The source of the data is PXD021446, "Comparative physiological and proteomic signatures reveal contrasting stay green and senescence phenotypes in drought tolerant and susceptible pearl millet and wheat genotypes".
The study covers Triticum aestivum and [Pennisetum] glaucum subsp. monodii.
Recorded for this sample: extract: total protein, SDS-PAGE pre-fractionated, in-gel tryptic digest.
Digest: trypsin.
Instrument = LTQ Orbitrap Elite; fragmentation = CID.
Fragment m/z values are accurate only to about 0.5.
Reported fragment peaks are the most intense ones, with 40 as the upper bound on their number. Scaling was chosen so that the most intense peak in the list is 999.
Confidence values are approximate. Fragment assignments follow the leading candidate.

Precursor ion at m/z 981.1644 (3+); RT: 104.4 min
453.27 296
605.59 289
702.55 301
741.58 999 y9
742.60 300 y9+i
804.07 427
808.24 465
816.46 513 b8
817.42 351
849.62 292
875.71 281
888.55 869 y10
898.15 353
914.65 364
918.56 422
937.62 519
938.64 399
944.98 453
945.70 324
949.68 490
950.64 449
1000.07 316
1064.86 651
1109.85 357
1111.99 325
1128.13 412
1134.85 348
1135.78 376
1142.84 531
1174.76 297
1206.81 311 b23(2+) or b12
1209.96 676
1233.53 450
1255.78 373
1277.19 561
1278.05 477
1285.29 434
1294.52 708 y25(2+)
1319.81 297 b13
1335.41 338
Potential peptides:
  AALVGLYQDGSMLTFEGEK(+43.01)FGGPAAIAGK, probability 35%
  none of these, probability 65%
Observed mass: 2940.471 Da